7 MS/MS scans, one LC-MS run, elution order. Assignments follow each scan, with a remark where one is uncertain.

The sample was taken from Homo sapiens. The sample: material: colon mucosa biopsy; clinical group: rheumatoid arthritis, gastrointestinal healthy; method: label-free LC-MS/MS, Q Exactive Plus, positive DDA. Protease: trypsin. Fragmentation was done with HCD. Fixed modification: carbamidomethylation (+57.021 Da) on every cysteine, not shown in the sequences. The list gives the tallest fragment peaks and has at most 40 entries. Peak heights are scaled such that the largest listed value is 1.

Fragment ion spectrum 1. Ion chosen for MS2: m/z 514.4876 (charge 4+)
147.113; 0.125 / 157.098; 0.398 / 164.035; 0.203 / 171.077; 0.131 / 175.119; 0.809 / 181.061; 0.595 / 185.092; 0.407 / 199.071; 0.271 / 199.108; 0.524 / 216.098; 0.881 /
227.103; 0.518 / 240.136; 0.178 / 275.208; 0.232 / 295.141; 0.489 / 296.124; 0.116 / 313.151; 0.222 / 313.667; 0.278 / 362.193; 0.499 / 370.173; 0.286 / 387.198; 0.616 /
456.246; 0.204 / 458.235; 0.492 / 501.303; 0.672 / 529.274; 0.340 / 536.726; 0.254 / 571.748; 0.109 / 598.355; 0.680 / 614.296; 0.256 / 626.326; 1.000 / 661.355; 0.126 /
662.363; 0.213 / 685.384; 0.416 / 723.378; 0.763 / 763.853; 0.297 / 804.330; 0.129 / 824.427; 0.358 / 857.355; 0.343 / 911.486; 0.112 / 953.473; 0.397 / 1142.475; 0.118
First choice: SQPSQPSDHHETPPAAPDR selected as M+1
How sure: 80%
Other contenders: SQPSQ[Deamidated]PSDHHETPPAAPDR (prob. 10%)
Annotation under the best match: [(175.119, "y1"), (387.198, "y3"), (458.235, "y4"), (529.274, "y5"), (626.326, "y6"), (313.667, "y6++"), (723.378, "y7"), (362.193, "y7++"), (824.427, "y8"), (953.473, "y9"), (614.296, "y11++"), (763.853, "y14++"), (216.098, "b2"), (313.151, "b3"), (370.173, "y3-NH3"), (199.071, "b2-NH3"), (295.141, "b3-H2O"), (296.124, "b3-NH3"), (157.098, "int PS-CO"), (185.092, "int PS"), (199.108, "int TP"), (240.136, "int PAA")]

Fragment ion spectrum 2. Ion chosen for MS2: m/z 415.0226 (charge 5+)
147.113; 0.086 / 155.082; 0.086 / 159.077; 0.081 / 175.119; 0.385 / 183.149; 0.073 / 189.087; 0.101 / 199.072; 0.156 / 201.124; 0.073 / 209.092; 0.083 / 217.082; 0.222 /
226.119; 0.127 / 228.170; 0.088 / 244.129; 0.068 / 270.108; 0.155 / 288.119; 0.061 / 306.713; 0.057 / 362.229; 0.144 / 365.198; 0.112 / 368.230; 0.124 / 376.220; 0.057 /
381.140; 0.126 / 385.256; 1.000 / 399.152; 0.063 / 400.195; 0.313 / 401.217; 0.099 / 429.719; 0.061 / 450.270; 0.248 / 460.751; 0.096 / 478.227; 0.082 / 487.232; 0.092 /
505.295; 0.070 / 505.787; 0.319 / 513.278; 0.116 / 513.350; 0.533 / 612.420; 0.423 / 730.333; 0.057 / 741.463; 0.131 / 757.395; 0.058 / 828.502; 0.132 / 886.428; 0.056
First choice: DKGKDNVESAQASEVKPLR
How sure: 99%
Annotation: [(175.119, "y1"), (385.256, "y3"), (513.350, "y4"), (612.420, "y5"), (306.713, "y5++"), (741.463, "y6"), (828.502, "y7"), (450.270, "y8++"), (244.129, "b2"), (886.428, "b8"), (487.232, "b9++"), (730.333, "b14++"), (368.230, "y3-NH3"), (362.229, "y6-H2O++"), (505.295, "y9-H2O++"), (505.787, "y9-NH3++"), (226.119, "b2-H2O"), (478.227, "b9-H2O++"), (159.077, "int SA"), (189.087, "int ES-CO"), (199.072, "int ES-H2O"), (217.082, "int ES"), (228.170, "int VK"), (270.108, "int ESA-H2O"), (288.119, "int ESA")]

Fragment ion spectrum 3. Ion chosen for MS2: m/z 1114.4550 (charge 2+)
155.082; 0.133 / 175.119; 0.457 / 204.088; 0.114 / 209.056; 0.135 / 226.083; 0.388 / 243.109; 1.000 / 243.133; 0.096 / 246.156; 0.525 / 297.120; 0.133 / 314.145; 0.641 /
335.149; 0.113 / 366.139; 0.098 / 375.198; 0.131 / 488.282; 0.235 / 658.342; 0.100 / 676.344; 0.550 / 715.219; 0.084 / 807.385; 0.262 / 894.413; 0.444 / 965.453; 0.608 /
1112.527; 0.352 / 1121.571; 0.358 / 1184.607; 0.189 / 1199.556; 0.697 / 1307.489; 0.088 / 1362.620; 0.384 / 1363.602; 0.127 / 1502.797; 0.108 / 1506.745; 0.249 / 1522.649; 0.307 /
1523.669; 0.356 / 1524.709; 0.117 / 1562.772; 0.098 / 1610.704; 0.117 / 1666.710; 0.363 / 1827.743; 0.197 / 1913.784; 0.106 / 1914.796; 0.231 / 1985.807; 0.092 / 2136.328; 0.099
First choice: NQASCGSCYSFASMGMLEAR selected as M+1
How sure: 90%
Annotation: [(175.119, "y1"), (246.156, "y2"), (375.198, "y3"), (488.282, "y4"), (676.344, "y6"), (807.385, "y7"), (894.413, "y8"), (965.453, "y9"), (1112.527, "y10"), (1199.556, "y11"), (1362.620, "y12"), (1522.649, "y13"), (1666.710, "y15"), (1913.784, "y17"), (243.109, "b2"), (314.145, "b3"), (658.342, "y6-H2O"), (226.083, "b2-NH3"), (297.120, "b3-NH3"), (243.133, "int LE"), (1914.796, "y17 13C")]

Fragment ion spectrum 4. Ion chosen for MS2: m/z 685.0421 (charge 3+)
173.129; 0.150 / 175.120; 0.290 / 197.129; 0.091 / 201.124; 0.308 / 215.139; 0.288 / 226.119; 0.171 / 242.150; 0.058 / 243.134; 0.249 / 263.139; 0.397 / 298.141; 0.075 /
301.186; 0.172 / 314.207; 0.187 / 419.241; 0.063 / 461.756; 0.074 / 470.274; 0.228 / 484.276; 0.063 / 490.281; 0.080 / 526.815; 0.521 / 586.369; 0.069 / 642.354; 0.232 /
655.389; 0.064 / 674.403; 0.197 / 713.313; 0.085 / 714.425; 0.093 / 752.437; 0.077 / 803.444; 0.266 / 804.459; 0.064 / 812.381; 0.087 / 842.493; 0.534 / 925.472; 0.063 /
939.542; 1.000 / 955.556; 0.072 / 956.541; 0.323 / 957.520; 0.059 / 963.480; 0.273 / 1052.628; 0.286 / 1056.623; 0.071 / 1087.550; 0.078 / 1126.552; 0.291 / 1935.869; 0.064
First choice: QSSVAEEVGLLPQQIQAVR selected as M+1
How sure: 90%
Annotation: [(175.120, "y1"), (586.369, "y5"), (714.425, "y6"), (842.493, "y7"), (939.542, "y8"), (470.274, "y8++"), (1052.628, "y9"), (526.815, "y9++"), (461.756, "y8-NH3++"), (713.313, "b7-H2O"), (812.381, "b8-H2O"), (226.119, "int PQ"), (242.150, "int QI")]

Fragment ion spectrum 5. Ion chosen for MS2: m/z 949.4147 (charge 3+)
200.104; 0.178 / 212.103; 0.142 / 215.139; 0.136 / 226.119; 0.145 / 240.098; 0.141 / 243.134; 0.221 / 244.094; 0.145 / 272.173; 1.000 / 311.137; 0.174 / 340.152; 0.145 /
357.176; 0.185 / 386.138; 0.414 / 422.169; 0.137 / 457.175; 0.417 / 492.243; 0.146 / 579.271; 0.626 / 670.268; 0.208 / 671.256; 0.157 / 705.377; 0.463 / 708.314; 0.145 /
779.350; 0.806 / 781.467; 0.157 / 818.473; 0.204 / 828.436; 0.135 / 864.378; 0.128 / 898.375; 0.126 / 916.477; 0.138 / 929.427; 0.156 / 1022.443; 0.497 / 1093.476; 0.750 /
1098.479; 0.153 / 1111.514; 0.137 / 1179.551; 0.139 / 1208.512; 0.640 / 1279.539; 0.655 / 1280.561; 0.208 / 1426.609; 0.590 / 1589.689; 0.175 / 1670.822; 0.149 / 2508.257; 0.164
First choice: QDLEDSLQAQ[Deamidated]QYFADANEAESWMR
How sure: 35%
Other contenders: QDLEDSLQAQQYFADANEAESWMR selected as M+1 (prob. 30%); QDLEDSLQAQQ[Deamidated]YFADANEAESWMR (prob. 30%)
Annotation under the best match: [(492.243, "y3"), (579.271, "y4"), (708.314, "y5"), (779.350, "y6"), (1022.443, "y8"), (1093.476, "y9"), (1208.512, "y10"), (1279.539, "y11"), (1426.609, "y12"), (1589.689, "y13"), (244.094, "b2"), (357.176, "b3"), (929.427, "b8"), (340.152, "b3-NH3"), (670.268, "b6-H2O"), (671.256, "b6-NH3"), (200.104, "int QA"), (215.139, "int LE-CO"), (243.134, "int LE")]

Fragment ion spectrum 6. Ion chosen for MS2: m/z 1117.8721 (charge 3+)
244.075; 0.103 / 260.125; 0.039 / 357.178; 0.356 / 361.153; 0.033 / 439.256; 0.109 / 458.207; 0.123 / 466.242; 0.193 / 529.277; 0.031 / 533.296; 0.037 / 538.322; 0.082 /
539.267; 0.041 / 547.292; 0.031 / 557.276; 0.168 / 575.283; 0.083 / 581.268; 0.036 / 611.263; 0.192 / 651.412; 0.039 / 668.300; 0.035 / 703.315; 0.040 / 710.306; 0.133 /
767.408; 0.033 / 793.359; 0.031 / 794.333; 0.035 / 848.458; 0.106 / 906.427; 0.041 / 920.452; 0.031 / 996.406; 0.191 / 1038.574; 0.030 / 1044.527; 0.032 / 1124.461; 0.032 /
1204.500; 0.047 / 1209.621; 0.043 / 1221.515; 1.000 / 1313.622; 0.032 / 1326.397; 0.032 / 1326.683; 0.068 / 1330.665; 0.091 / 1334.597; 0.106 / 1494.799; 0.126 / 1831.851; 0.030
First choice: TICTVPLIDVIN[Deamidated]GNTYEIIPQGGGDEDGYAR
How sure: 75%
Other contenders: TICTVPLIDVINGN[Deamidated]TYEIIPQGGGDEDGYAR (prob. 15%)
Annotation under the best match: [(466.242, "y4"), (581.268, "y5"), (710.306, "y6"), (996.406, "y10"), (1124.461, "y11"), (1221.515, "y12"), (611.263, "y12++"), (1334.597, "y13"), (575.283, "b5"), (1204.500, "y12-NH3"), (458.207, "b4-H2O"), (557.276, "b5-H2O"), (767.408, "b7-H2O"), (547.292, "a5"), (361.153, "int CTV"), (439.256, "int PLID"), (538.322, "int PLIDV"), (651.412, "int PLIDVI")]

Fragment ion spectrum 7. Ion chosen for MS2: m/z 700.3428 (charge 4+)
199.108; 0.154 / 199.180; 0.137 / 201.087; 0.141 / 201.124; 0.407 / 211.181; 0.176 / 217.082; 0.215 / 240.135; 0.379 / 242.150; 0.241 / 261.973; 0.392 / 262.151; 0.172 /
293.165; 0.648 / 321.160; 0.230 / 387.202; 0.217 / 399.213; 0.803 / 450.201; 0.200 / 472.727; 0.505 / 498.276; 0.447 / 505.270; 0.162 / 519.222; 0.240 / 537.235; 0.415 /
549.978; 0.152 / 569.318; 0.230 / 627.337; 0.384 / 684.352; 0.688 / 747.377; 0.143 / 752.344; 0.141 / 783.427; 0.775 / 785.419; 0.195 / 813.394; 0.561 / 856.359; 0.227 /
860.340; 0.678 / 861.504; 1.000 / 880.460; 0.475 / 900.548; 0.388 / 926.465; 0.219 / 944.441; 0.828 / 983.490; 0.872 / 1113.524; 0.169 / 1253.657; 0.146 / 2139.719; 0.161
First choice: DPTSLLGVLQAEADSTSEGLEDAVHSR selected as M+1
How sure: 85%
Annotation: [(262.151, "y2"), (399.213, "y3"), (498.276, "y4"), (569.318, "y5"), (813.394, "y7"), (926.465, "y8"), (983.490, "y9"), (627.337, "b6"), (684.352, "b7"), (783.427, "b8")]